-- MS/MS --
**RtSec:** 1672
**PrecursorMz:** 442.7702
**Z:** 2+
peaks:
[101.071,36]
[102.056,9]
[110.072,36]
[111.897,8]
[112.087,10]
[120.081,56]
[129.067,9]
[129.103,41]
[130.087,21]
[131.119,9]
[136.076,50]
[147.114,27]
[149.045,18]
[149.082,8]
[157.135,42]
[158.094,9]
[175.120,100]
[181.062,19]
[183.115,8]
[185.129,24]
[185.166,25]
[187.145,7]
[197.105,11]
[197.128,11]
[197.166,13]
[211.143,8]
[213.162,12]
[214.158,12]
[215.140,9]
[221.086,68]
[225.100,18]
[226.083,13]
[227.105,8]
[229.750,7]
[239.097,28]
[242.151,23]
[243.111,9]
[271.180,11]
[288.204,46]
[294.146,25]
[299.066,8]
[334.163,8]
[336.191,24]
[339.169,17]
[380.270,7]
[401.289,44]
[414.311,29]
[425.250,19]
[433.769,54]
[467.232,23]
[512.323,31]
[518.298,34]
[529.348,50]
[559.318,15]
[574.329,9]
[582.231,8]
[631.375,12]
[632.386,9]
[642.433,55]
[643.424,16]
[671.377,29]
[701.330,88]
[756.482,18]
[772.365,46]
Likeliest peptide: QNLQIIR (prob. 99%)
Precursor error: +2.1 ppm | Share of listed intensity explained: 35% | Backbone bonds with an ion: 6 of 6 | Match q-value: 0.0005 | From protein: Folic acid synthesis protein FOL1 (FOL1, P53848) | Position in protein: 726-732 | Residues whose order the peaks leave open: none
Peak identities: y1 175.120, y2 288.204, y3 401.289, y4 529.348, y5 642.433, y6 756.482, b2 243.111, y1-NH3 158.094, y2-NH3 271.180, y4-NH3 512.323, b2-H2O 225.100, b2-NH3 226.083, b3-NH3 339.169, b4-NH3 467.232, a1 101.071, precursor-H2O++ 433.769, imm R-NH3 112.087

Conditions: The sample material stems from Saccharomyces cerevisiae. Experimental condition: material: mitochondria; genotype: fmp40 deletion; method: Orbitrap Exploris 480, DDA positive mode. enzyme=trypsin. The data were collected using HCD fragmentation.